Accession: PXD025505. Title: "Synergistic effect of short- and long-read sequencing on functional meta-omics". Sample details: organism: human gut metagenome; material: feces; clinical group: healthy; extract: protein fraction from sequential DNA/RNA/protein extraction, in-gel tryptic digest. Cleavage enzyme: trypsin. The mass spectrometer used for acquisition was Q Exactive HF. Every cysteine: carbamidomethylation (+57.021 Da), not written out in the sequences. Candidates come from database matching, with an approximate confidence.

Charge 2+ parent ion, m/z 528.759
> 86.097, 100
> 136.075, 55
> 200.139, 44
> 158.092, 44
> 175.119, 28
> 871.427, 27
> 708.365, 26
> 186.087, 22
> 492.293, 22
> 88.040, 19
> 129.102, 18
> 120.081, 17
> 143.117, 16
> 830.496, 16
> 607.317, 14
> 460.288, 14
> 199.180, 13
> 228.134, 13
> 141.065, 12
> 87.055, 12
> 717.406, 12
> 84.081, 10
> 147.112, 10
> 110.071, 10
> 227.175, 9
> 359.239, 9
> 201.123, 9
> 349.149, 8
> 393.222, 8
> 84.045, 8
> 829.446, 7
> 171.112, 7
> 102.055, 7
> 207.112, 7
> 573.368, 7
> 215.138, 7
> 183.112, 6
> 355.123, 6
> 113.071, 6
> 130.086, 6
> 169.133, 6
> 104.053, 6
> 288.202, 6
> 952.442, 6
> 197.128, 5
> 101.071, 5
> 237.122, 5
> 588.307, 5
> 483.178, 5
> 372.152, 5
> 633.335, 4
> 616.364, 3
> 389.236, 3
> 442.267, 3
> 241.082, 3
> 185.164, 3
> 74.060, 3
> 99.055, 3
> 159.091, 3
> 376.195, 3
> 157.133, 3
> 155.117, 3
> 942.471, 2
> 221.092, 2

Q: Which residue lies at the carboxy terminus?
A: Arginine, R.

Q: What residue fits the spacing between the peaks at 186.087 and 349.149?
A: With a residue mass of 163.063, tyrosine (Y) matches the gap of 163.062.

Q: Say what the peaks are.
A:
175.119 → y_1
393.222 → y_3
492.293 → y_4
607.317 → y_5
708.365 → y_6
871.427 → y_7
942.471 → y_8
186.087 → b_2
349.149 → b_3
376.195 → y_3-NH3
87.055 → a_1
158.092 → a_2
74.060 → imm. T
88.040 → imm. D
120.081 → imm. F
136.075 → imm. Y

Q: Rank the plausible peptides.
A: NAYTDVFAR
Estimated probability: 0.99
Probably co-isolated: NIITGAVLEK [z=2] - y_1 147.112, b_2 228.134, y_3 389.236, b_4 442.267, y_6 616.364, y_8 830.496